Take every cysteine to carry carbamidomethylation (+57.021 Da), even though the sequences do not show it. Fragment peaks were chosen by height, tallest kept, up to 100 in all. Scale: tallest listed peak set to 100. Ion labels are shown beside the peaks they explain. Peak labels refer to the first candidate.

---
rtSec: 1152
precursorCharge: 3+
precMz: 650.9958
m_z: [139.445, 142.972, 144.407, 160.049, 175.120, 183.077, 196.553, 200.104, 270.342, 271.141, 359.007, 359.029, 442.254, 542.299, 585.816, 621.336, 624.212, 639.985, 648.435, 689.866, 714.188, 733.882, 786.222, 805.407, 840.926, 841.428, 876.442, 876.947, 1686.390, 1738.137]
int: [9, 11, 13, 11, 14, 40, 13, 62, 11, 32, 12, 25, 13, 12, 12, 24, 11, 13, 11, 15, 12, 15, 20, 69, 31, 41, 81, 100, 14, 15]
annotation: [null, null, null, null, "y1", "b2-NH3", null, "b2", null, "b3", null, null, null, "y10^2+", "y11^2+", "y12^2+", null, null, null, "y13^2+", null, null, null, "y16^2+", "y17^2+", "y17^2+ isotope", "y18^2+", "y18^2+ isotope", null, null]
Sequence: AQAAGSSHASPSRPSPSTVR
ID confidence: fairly high, 90%
Formula: C79H131N29O29; Theoretical neutral mass: 1949.9667 Da; Precursor error: -0.6 ppm; Intensity explained: 70%; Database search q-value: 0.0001; Protein's organism: Sparus aurata; Order not fixed by the main ion series: A1-Q2, G5-S7, P11-V19

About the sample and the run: The analysed material came from Sparus aurata. Sample conditions: material: liver; trial: net handling; time: 45 days. Proteolytic enzyme: trypsin. Note that the instrument was Q Exactive.